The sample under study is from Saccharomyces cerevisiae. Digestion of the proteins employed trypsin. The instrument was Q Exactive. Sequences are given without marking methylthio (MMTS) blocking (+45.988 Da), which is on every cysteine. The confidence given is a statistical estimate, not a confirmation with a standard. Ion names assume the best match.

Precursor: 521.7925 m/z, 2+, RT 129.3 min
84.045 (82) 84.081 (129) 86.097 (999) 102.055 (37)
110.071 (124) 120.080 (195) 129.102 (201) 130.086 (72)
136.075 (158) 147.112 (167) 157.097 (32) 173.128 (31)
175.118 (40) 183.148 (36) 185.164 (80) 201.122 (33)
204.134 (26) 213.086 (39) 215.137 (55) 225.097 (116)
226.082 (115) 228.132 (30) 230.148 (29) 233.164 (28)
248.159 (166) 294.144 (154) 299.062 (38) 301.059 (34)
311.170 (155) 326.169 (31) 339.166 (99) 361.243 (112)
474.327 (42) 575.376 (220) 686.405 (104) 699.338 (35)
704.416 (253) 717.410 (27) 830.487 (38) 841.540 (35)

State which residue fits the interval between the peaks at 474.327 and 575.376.
The difference is 101.049, which corresponds to threonine (T), residue mass 101.048.

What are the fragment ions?
147.112  y1
248.159  y2
361.243  y3
474.327  y4
575.376  y5
704.416  y6
226.082  b2
339.166  b3
129.102  y1-H2O
130.086  y1-NH3
230.148  y2-H2O
686.405  y6-H2O
84.045  a1
311.170  a3
215.137  internal TL
228.132  internal NI
84.081  Imm-K-NH3
86.097  Imm-L/I
102.055  Imm-E

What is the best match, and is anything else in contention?
[-17.0265]-QNIETLLTK
Match probability: 99%

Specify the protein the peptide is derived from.
Protein transport protein SEC24 (SEC24, P40482), residues 401 to 409.

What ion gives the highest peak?
Ion: Imm-L/I. m/z: 86.097. Corresponds to the immonium ion of leucine or isoleucine.